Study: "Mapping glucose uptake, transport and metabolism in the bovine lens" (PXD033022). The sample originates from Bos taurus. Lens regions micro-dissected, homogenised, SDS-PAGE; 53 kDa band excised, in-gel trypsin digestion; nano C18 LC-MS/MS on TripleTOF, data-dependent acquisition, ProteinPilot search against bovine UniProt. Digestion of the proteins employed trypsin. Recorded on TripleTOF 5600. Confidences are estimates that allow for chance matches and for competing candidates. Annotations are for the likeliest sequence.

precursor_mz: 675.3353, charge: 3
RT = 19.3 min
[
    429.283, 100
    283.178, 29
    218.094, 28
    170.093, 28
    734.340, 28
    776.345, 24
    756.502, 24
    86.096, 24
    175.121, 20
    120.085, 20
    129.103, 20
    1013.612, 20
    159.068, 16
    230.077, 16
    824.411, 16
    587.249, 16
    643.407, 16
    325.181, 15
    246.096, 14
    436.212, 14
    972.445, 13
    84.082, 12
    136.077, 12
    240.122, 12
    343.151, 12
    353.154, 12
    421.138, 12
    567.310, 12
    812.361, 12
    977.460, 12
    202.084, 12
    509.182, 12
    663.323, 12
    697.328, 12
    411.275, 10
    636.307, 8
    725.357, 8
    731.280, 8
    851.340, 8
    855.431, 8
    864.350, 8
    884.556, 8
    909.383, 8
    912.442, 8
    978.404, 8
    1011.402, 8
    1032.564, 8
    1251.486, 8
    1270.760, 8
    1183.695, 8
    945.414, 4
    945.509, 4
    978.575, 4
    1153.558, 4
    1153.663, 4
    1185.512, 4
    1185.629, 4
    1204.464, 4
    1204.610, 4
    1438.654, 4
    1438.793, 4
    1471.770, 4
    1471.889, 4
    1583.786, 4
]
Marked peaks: y4 = 429.283, y6 = 643.407, y7 = 756.502, y8 = 884.556, y9 = 1013.612, y11 = 1183.695, y12 = 1270.760, b9 = 1011.402, y1-H2O = 129.103, y4-H2O = 411.275, b11-NH3 = 1251.486, a2 = 218.094, internal PGK = 283.178, internal FC[+57.0215]SN = 509.182, imm. K-NH3 = 84.082, imm. L/I = 86.096
Hits:
* NMFC[+57.0215]SNSGIEQLTIPGKK: good
Modifications: carbamidomethylation on C4
Formula: C86H142N24O28S2
Mass error: -1.3 ppm
Share of listed intensity explained: 40%
Organism: Bos taurus
Order taken from the database: N1-N6, G8-I9, T13-I14, P15-K18